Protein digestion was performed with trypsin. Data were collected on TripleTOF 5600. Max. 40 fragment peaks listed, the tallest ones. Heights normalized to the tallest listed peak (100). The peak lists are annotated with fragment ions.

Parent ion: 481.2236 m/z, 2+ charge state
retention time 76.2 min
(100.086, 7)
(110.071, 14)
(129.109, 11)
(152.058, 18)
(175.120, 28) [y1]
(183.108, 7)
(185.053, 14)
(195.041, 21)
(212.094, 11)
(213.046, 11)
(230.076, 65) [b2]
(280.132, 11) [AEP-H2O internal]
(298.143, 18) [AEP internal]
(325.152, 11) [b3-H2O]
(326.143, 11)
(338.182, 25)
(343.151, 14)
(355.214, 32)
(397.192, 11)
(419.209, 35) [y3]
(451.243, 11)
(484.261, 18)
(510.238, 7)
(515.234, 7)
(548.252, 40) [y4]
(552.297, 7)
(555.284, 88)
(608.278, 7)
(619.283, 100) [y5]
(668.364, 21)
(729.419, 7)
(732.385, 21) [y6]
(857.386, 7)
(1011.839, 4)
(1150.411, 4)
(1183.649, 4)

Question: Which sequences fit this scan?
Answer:
  DNIAEPM(+15.99)R - 99%

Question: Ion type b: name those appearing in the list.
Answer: b2.

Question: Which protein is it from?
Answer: Signal recognition particle subunit SRP54, chloroplastic (FFC, P37107), residues 101 to 108; it is shared, with other genes numbering 1.

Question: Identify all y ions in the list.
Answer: y1, y3, y4, y5 and y6.